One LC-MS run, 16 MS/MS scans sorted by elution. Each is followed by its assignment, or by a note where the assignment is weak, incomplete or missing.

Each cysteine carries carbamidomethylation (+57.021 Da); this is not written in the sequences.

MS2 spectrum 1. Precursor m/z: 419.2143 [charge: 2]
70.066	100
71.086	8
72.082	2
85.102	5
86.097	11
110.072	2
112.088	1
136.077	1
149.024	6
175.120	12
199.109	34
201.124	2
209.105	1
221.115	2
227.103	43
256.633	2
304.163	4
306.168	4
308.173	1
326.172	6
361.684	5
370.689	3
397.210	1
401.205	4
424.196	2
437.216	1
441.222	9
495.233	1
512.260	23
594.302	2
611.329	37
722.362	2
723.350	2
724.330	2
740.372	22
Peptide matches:
1) PEVAHER	very strong, 99%
Molecular formula: C35H56N12O12; Monoisotopic mass: 836.4141 Da; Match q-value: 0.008
Identified fragments:
70.066	100 "immonium P"
71.086	8 "none"
72.082	2 "immonium V"
85.102	5 "none"
86.097	11 "none"
110.072	2 "immonium H"
112.088	1 "immonium R-NH3"
136.077	1 "none"
149.024	6 "none"
175.120	12 "y1"
199.109	34 "a2"
201.124	2 "none"
209.105	1 "internal-AH"
221.115	2 "none"
227.103	43 "b2"
256.633	2 "y4²⁺"
304.163	4 "y2"
306.168	4 "y5²⁺"
308.173	1 "internal-VAH"
326.172	6 "b3"
361.684	5 "y6-H2O²⁺"
370.689	3 "y6²⁺"
397.210	1 "b4"
401.205	4 "none"
424.196	2 "y3-NH3"
437.216	1 "internal-EVAH"
441.222	9 "y3"
495.233	1 "y4-NH3"
512.260	23 "y4"
594.302	2 "y5-NH3"
611.329	37 "y5"
722.362	2 "y6-H2O"
723.350	2 "y6-NH3"
724.330	2 "none"
740.372	22 "y6"

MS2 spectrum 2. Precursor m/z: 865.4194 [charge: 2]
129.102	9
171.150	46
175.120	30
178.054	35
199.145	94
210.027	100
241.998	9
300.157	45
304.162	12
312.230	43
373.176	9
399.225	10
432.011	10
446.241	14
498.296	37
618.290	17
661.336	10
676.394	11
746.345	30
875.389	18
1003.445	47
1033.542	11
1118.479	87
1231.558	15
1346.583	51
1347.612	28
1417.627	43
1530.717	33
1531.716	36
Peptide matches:
1) VVIADIDQEQGDAAER isolated at M+1	strong, 90%
Molecular formula: C71H117N21O29; Monoisotopic mass: 1727.8326 Da; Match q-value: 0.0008
Identified fragments:
129.102	9 "none"
171.150	46 "a2"
175.120	30 "y1"
178.054	35 "none"
199.145	94 "b2"
210.027	100 "none"
241.998	9 "none"
300.157	45 "internal-IAD"
304.162	12 "y2"
312.230	43 "b3"
373.176	9 "none"
399.225	10 "internal-VIAD"
432.011	10 "none"
446.241	14 "y4"
498.296	37 "b5"
618.290	17 "y6"
661.336	10 "none"
676.394	11 "none"
746.345	30 "y7"
875.389	18 "y8"
1003.445	47 "y9"
1033.542	11 "none"
1118.479	87 "y10"
1231.558	15 "y11"
1346.583	51 "y12"
1347.612	28 "none"
1417.627	43 "y13"
1530.717	33 "y14"
1531.716	36 "y14+i"

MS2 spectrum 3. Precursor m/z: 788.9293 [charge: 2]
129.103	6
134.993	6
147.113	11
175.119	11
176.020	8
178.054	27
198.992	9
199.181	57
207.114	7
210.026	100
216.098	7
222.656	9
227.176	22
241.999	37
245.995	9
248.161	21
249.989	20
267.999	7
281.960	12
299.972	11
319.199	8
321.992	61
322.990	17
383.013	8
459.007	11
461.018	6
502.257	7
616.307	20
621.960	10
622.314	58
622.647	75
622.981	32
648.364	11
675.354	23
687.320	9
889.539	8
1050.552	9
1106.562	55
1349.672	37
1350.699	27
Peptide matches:
1) IISDEEIKSEIATK isolated at M+1	strong, 90%
Molecular formula: C68H118N16O26; Monoisotopic mass: 1574.8403 Da; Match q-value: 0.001
Identified fragments:
129.103	6 "y1-H2O"
134.993	6 "none"
147.113	11 "y1"
175.119	11 "none"
176.020	8 "none"
178.054	27 "none"
198.992	9 "none"
199.181	57 "a2"
207.114	7 "none"
210.026	100 "none"
216.098	7 "none"
222.656	9 "none"
227.176	22 "b2"
241.999	37 "none"
245.995	9 "none"
248.161	21 "y2"
249.989	20 "none"
267.999	7 "none"
281.960	12 "none"
299.972	11 "none"
319.199	8 "y3"
321.992	61 "none"
322.990	17 "none"
383.013	8 "none"
459.007	11 "none"
461.018	6 "none"
502.257	7 "none"
616.307	20 "none"
621.960	10 "none"
622.314	58 "none"
622.647	75 "none"
622.981	32 "none"
648.364	11 "y6"
675.354	23 "y12²⁺"
687.320	9 "b6"
889.539	8 "y8"
1050.552	9 "none"
1106.562	55 "none"
1349.672	37 "y12"
1350.699	27 "none"

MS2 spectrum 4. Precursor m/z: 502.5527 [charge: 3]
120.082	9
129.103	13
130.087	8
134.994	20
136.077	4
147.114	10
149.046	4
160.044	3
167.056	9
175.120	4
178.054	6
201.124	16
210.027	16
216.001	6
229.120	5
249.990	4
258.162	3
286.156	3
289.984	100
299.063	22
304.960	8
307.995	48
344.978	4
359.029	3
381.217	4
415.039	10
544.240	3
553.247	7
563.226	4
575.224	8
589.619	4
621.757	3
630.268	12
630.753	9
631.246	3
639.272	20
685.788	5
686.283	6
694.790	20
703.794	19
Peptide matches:
1) VEGDSINIGSDSFK with a calcium ion in place of two protons (+37.947 Da) (unlocalised)	weak, 40%
Identified fragments:
120.082	9 "immonium F"
129.103	13 "y1-H2O"
130.087	8 "y1-NH3"
134.994	20 "none"
136.077	4 "none"
147.114	10 "y1"
149.046	4 "none"
160.044	3 "none"
167.056	9 "none"
175.120	4 "none"
178.054	6 "none"
201.124	16 "a2"
210.027	16 "none"
216.001	6 "none"
229.120	5 "b2"
249.990	4 "none"
258.162	3 "none"
286.156	3 "none"
289.984	100 "none"
299.063	22 "none"
304.960	8 "none"
307.995	48 "none"
344.978	4 "none"
359.029	3 "none"
381.217	4 "y3"
415.039	10 "none"
544.240	3 "y10-H2O²⁺"
553.247	7 "y10²⁺"
563.226	4 "none"
575.224	8 "none"
589.619	4 "none"
621.757	3 "none"
630.268	12 "y12-H2O²⁺"
630.753	9 "none"
631.246	3 "none"
639.272	20 "y12²⁺"
685.788	5 "none"
686.283	6 "none"
694.790	20 "y13-H2O²⁺"
703.794	19 "y13²⁺"

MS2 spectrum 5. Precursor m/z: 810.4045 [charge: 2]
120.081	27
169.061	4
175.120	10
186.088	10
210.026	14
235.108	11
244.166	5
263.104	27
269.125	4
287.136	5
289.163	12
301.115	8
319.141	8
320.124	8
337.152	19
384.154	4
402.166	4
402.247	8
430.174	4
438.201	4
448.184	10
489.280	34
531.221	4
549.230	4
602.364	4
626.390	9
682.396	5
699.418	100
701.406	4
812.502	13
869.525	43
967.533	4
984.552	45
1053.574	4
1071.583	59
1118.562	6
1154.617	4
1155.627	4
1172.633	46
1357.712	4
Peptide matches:
1) FDGQTSN(+0.98)GLPISLNR	very strong, 99%
Molecular formula: C69H110N20O25; Monoisotopic mass: 1618.7951 Da; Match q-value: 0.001
Identified fragments:
120.081	27 "immonium F"
169.061	4 "none"
175.120	10 "y1"
186.088	10 "internal-GQ"
210.026	14 "none"
235.108	11 "a2"
244.166	5 "none"
263.104	27 "b2"
269.125	4 "internal-GQT-H2O"
287.136	5 "internal-GQT"
289.163	12 "y2"
301.115	8 "internal-DGQ"
319.141	8 "none"
320.124	8 "b3"
337.152	19 "none"
384.154	4 "none"
402.166	4 "internal-DGQT"
402.247	8 "y3"
430.174	4 "b4-H2O"
438.201	4 "none"
448.184	10 "b4"
489.280	34 "y4"
531.221	4 "b5-H2O"
549.230	4 "b5"
602.364	4 "y5"
626.390	9 "none"
682.396	5 "y6-NH3"
699.418	100 "y6"
701.406	4 "none"
812.502	13 "y7"
869.525	43 "y8"
967.533	4 "y9-NH3"
984.552	45 "y9"
1053.574	4 "y10-H2O"
1071.583	59 "y10"
1118.562	6 "none"
1154.617	4 "y11-H2O"
1155.627	4 "y11-H2O+i"
1172.633	46 "y11"
1357.712	4 "y13"

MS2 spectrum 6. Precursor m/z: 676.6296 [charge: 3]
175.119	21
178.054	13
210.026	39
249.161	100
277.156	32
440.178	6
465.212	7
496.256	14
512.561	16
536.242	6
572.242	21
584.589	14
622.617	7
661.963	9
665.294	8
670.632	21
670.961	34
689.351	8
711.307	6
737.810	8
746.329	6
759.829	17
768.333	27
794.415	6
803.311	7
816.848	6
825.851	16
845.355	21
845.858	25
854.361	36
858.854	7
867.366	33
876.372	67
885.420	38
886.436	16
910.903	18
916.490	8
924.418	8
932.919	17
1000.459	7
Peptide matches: unidentified

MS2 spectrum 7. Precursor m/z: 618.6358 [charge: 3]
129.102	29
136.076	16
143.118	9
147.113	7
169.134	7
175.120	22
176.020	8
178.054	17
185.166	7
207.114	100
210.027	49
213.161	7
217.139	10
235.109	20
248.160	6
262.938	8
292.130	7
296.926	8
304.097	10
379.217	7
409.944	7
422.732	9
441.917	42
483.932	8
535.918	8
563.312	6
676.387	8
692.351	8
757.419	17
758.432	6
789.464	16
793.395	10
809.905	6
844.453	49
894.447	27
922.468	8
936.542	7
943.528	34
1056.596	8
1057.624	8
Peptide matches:
1) SFGMDMQLVSPEEVKR isolated at M+1	strong, 90%
Molecular formula: C79H129N21O26S2; Monoisotopic mass: 1851.8859 Da; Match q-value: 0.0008
Identified fragments:
129.102	29 "none"
136.076	16 "none"
143.118	9 "none"
147.113	7 "none"
169.134	7 "none"
175.120	22 "y1"
176.020	8 "none"
178.054	17 "none"
185.166	7 "internal-LV-CO"
207.114	100 "a2"
210.027	49 "none"
213.161	7 "internal-LV"
217.139	10 "none"
235.109	20 "b2"
248.160	6 "none"
262.938	8 "none"
292.130	7 "b3"
296.926	8 "none"
304.097	10 "internal-GMD"
379.217	7 "y6²⁺"
409.944	7 "none"
422.732	9 "y7²⁺"
441.917	42 "none"
483.932	8 "none"
535.918	8 "none"
563.312	6 "none"
676.387	8 "none"
692.351	8 "none"
757.419	17 "y6"
758.432	6 "none"
789.464	16 "none"
793.395	10 "none"
809.905	6 "y14²⁺"
844.453	49 "y7"
894.447	27 "none"
922.468	8 "none"
936.542	7 "none"
943.528	34 "y8"
1056.596	8 "y9"
1057.624	8 "none"

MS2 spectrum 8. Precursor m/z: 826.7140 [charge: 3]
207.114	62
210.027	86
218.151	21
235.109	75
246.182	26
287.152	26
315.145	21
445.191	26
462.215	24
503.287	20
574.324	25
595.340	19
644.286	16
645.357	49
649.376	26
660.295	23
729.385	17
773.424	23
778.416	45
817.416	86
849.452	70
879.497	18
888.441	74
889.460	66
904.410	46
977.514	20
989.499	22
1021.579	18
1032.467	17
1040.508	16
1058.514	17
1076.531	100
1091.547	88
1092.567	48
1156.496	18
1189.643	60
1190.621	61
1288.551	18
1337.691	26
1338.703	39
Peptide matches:
1) AYADGATFSGTNMLSTN(+0.98)GAAAAADVK isolated at M+2	strong, 90%
Molecular formula: C104H162N28O40S; Monoisotopic mass: 2475.1224 Da
Identified fragments:
207.114	62 "a2"
210.027	86 "none"
218.151	21 "none"
235.109	75 "b2"
246.182	26 "y2"
287.152	26 "none"
315.145	21 "none"
445.191	26 "none"
462.215	24 "none"
503.287	20 "y5"
574.324	25 "y6"
595.340	19 "none"
644.286	16 "none"
645.357	49 "y7"
649.376	26 "none"
660.295	23 "none"
729.385	17 "none"
773.424	23 "y9"
778.416	45 "none"
817.416	86 "none"
849.452	70 "none"
879.497	18 "none"
888.441	74 "y10"
889.460	66 "none"
904.410	46 "none"
977.514	20 "none"
989.499	22 "y11"
1021.579	18 "none"
1032.467	17 "none"
1040.508	16 "none"
1058.514	17 "y12-H2O"
1076.531	100 "y12"
1091.547	88 "none"
1092.567	48 "none"
1156.496	18 "b12"
1189.643	60 "none"
1190.621	61 "none"
1288.551	18 "none"
1337.691	26 "none"
1338.703	39 "none"

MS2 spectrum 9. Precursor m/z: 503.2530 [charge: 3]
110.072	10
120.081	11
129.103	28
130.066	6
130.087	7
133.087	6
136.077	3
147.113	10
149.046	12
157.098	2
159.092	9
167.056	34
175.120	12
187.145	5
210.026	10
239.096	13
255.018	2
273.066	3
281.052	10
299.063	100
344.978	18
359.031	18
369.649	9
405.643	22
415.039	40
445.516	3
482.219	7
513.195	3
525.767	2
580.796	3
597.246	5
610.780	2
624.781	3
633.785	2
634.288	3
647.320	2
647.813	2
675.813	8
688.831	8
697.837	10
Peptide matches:
1) LTDQPLVDAAWLK, carrying a calcium ion in place of two protons (+37.947 Da) at an undetermined site	weak, 40%
Identified fragments:
110.072	10 "none"
120.081	11 "none"
129.103	28 "y1-H2O"
130.066	6 "none"
130.087	7 "y1-NH3"
133.087	6 "none"
136.077	3 "none"
147.113	10 "y1"
149.046	12 "none"
157.098	2 "none"
159.092	9 "immonium W"
167.056	34 "none"
175.120	12 "none"
187.145	5 "a2"
210.026	10 "none"
239.096	13 "none"
255.018	2 "none"
273.066	3 "none"
281.052	10 "none"
299.063	100 "none"
344.978	18 "none"
359.031	18 "none"
369.649	9 "none"
405.643	22 "none"
415.039	40 "none"
445.516	3 "none"
482.219	7 "none"
513.195	3 "none"
525.767	2 "y9²⁺"
580.796	3 "y10-H2O²⁺"
597.246	5 "none"
610.780	2 "none"
624.781	3 "none"
633.785	2 "none"
634.288	3 "none"
647.320	2 "y11²⁺"
647.813	2 "none"
675.813	8 "none"
688.831	8 "y12-H2O²⁺"
697.837	10 "y12²⁺"

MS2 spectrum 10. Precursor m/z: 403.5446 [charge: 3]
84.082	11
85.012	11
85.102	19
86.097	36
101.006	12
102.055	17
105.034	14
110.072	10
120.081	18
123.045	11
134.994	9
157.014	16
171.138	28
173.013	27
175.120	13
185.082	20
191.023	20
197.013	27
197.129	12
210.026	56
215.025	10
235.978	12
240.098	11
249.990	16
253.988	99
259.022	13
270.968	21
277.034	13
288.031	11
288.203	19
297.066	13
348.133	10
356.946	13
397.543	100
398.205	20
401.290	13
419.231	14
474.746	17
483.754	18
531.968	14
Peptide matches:
1) ELEVEGLLLR, carrying a calcium ion in place of two protons (+37.947 Da) at an undetermined site	weak, 50%
Identified fragments:
84.082	11 "none"
85.012	11 "none"
85.102	19 "none"
86.097	36 "immonium L/I"
101.006	12 "none"
102.055	17 "a1"
105.034	14 "none"
110.072	10 "none"
120.081	18 "none"
123.045	11 "none"
134.994	9 "none"
157.014	16 "none"
171.138	28 "none"
173.013	27 "none"
175.120	13 "y1"
185.082	20 "none"
191.023	20 "none"
197.013	27 "none"
197.129	12 "none"
210.026	56 "none"
215.025	10 "none"
235.978	12 "none"
240.098	11 "none"
249.990	16 "none"
253.988	99 "none"
259.022	13 "none"
270.968	21 "none"
277.034	13 "none"
288.031	11 "none"
288.203	19 "y2"
297.066	13 "none"
348.133	10 "none"
356.946	13 "none"
397.543	100 "prec-H2O³⁺"
398.205	20 "none"
401.290	13 "y3"
419.231	14 "y7²⁺"
474.746	17 "y8-H2O²⁺"
483.754	18 "y8²⁺"
531.968	14 "none"

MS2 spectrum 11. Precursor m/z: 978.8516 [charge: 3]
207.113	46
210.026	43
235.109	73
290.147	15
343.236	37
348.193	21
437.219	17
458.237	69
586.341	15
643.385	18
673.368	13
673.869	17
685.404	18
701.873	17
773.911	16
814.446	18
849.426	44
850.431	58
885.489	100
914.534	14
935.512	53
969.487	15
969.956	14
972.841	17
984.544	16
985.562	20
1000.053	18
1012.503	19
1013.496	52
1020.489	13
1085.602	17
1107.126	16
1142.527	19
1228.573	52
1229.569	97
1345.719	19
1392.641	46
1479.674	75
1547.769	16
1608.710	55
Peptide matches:
1) ETFDQTTLKPIIGSGPYTVAEVKPGER isolated at M+1	strong, 90%
Molecular formula: C131H209N33O43; Monoisotopic mass: 2932.5182 Da; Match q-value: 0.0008
Identified fragments:
207.113	46 "none"
210.026	43 "none"
235.109	73 "none"
290.147	15 "none"
343.236	37 "internal-TLK"
348.193	21 "none"
437.219	17 "none"
458.237	69 "y4"
586.341	15 "y5"
643.385	18 "none"
673.368	13 "y12²⁺"
673.869	17 "y12²⁺+i"
685.404	18 "y6"
701.873	17 "y13²⁺"
773.911	16 "y15²⁺"
814.446	18 "y7"
849.426	44 "none"
850.431	58 "none"
885.489	100 "y8"
914.534	14 "none"
935.512	53 "y18²⁺"
969.487	15 "none"
969.956	14 "none"
972.841	17 "prec-NH3³⁺"
984.544	16 "y9"
985.562	20 "none"
1000.053	18 "none"
1012.503	19 "none"
1013.496	52 "none"
1020.489	13 "none"
1085.602	17 "y10"
1107.126	16 "none"
1142.527	19 "none"
1228.573	52 "none"
1229.569	97 "none"
1345.719	19 "y12"
1392.641	46 "none"
1479.674	75 "none"
1547.769	16 "none"
1608.710	55 "none"

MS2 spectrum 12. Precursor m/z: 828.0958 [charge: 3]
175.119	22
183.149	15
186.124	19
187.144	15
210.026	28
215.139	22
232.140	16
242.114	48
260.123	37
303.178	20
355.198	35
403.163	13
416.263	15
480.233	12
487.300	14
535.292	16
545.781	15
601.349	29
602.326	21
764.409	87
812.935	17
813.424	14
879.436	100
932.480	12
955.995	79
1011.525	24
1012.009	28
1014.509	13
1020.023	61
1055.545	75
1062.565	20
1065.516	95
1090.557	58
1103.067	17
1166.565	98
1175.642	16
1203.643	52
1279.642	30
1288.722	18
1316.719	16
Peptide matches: no reliable match

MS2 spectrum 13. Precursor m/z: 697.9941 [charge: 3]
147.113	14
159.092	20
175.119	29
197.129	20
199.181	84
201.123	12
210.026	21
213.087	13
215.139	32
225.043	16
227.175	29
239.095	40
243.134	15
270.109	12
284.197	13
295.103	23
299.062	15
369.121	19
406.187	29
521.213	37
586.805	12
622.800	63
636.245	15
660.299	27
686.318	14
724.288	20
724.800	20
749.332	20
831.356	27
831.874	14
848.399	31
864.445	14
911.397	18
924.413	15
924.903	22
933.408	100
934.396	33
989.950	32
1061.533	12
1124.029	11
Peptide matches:
1) LLGFTIPYSVDVIDDACR with a calcium ion in place of two protons (+37.947 Da) (unlocalised)	strong, 90%
Identified fragments:
147.113	14 "none"
159.092	20 "none"
175.119	29 "y1"
197.129	20 "internal-TI-H2O"
199.181	84 "a2"
201.123	12 "none"
210.026	21 "none"
213.087	13 "none"
215.139	32 "internal-TI"
225.043	16 "none"
227.175	29 "b2"
239.095	40 "none"
243.134	15 "none"
270.109	12 "none"
284.197	13 "b3"
295.103	23 "none"
299.062	15 "none"
369.121	19 "none"
406.187	29 "y3"
521.213	37 "y4"
586.805	12 "none"
622.800	63 "none"
636.245	15 "y5"
660.299	27 "y17³⁺"
686.318	14 "none"
724.288	20 "y12²⁺"
724.800	20 "none"
749.332	20 "y6"
831.356	27 "y14²⁺"
831.874	14 "none"
848.399	31 "y7"
864.445	14 "none"
911.397	18 "none"
924.413	15 "y16-H2O²⁺"
924.903	22 "y16-NH3²⁺"
933.408	100 "y16²⁺"
934.396	33 "none"
989.950	32 "y17²⁺"
1061.533	12 "none"
1124.029	11 "none"

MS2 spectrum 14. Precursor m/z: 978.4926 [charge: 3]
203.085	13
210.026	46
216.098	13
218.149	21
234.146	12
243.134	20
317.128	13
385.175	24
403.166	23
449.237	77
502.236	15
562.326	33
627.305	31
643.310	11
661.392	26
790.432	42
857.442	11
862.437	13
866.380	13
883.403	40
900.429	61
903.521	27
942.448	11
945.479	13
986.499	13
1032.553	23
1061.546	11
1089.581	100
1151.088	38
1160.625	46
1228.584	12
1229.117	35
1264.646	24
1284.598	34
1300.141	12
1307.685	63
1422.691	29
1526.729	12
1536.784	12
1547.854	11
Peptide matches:
1) MAEAVNGNLPTGEIEVFAGEIEVLSQSK isolated at M+1	very strong, 99%
Molecular formula: C127H206N32O45S; Monoisotopic mass: 2931.4536 Da; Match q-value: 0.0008
Identified fragments:
203.085	13 "b2"
210.026	46 "none"
216.098	13 "internal-SQ"
218.149	21 "none"
234.146	12 "y2"
243.134	20 "internal-EI"
317.128	13 "none"
385.175	24 "internal-PTGE"
403.166	23 "b4"
449.237	77 "y4"
502.236	15 "b5"
562.326	33 "y5"
627.305	31 "internal-PTGEIE"
643.310	11 "none"
661.392	26 "y6"
790.432	42 "y7"
857.442	11 "none"
862.437	13 "none"
866.380	13 "none"
883.403	40 "b9-NH3"
900.429	61 "b9"
903.521	27 "y8"
942.448	11 "none"
945.479	13 "none"
986.499	13 "none"
1032.553	23 "y9"
1061.546	11 "none"
1089.581	100 "y10"
1151.088	38 "none"
1160.625	46 "y11"
1228.584	12 "none"
1229.117	35 "none"
1264.646	24 "none"
1284.598	34 "b13"
1300.141	12 "none"
1307.685	63 "y12"
1422.691	29 "none"
1526.729	12 "b15"
1536.784	12 "none"
1547.854	11 "none"

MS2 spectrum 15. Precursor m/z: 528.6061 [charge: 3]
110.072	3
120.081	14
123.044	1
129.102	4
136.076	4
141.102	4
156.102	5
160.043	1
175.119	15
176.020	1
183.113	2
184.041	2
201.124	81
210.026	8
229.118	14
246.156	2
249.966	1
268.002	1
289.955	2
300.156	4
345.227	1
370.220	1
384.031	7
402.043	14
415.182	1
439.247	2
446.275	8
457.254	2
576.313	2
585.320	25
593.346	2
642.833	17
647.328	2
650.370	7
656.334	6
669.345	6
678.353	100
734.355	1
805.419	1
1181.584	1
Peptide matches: unknown

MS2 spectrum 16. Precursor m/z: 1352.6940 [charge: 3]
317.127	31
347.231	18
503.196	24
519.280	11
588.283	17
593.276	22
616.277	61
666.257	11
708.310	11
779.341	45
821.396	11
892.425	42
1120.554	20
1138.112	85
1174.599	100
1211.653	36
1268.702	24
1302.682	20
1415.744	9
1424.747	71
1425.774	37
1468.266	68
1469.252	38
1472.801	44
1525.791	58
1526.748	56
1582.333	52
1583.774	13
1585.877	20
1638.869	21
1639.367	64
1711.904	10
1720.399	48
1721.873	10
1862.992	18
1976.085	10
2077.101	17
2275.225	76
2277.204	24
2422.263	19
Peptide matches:
1) LADCGVYLLDSPTDIFPTTLNYLGLKPQSTELGDLSK isolated at M+1	strong, 90%
Molecular formula: C182H288N42O60S; Monoisotopic mass: 4054.0497 Da; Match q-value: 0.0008
Identified fragments:
317.127	31 "internal-CGV"
347.231	18 "y3"
503.196	24 "none"
519.280	11 "y5"
588.283	17 "a6"
593.276	22 "none"
616.277	61 "b6"
666.257	11 "none"
708.310	11 "none"
779.341	45 "b7"
821.396	11 "none"
892.425	42 "b8"
1120.554	20 "b10"
1138.112	85 "y21²⁺"
1174.599	100 "y11"
1211.653	36 "y22²⁺"
1268.702	24 "none"
1302.682	20 "y12"
1415.744	9 "y26-H2O²⁺"
1424.747	71 "y26²⁺"
1425.774	37 "none"
1468.266	68 "y27²⁺"
1469.252	38 "none"
1472.801	44 "y14"
1525.791	58 "y28²⁺"
1526.748	56 "none"
1582.333	52 "y29²⁺"
1583.774	13 "none"
1585.877	20 "y15"
1638.869	21 "y30²⁺"
1639.367	64 "y30²⁺+i"
1711.904	10 "y31-NH3²⁺"
1720.399	48 "y31²⁺"
1721.873	10 "none"
1862.992	18 "y17"
1976.085	10 "y18"
2077.101	17 "y19"
2275.225	76 "y21"
2277.204	24 "none"
2422.263	19 "y22"

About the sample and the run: Proteolysis was carried out with trypsin. Which instrument? Q Exactive.